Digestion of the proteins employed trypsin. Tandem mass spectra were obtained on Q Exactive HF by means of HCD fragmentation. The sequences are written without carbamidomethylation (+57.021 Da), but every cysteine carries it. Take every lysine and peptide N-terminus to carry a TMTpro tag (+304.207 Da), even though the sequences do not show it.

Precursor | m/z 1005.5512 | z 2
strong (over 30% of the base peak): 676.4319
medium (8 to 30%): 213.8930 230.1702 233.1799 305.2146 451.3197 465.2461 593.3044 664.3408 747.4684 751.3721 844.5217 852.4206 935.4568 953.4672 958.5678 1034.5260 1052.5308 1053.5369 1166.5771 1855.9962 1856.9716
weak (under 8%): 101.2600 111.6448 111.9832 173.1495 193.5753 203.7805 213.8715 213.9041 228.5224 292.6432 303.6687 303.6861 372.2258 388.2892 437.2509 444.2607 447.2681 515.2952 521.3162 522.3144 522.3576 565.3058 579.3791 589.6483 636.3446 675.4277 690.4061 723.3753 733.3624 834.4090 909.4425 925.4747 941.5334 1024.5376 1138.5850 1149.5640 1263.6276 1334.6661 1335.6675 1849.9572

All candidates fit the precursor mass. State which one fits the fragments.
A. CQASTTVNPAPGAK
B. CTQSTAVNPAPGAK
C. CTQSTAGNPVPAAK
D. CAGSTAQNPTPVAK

A, that is, CQASTTVNPAPGAK. Totals of matched b and y ions: 17 for A, 13 for B, 4 for C and 5 for D.

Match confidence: 99%
Annotation: 305.21 -> whole tag, 437.25 -> a1, 451.32 -> y1, 465.25 -> b1, 522.36 -> y2, 565.31 -> a2, 579.38 -> y3, 593.30 -> b2, 636.34 -> a3, 664.34 -> b3, 676.43 -> y4, 723.38 -> a4, 733.36 -> b4-H2O, 747.47 -> y5, 751.37 -> b4, 834.41 -> b5-H2O, 844.52 -> y6, 852.42 -> b5, 925.47 -> a6, 935.46 -> b6-H2O, 941.53 -> y7-NH3, 953.47 -> b6, 958.57 -> y7, 1024.54 -> a7, 1034.53 -> b7-H2O, 1052.53 -> b7, 1053.54 -> b7 isotope, 1138.59 -> a8, 1166.58 -> b8, 1263.63 -> b9, 1334.67 -> b10, 1335.67 -> b10 isotope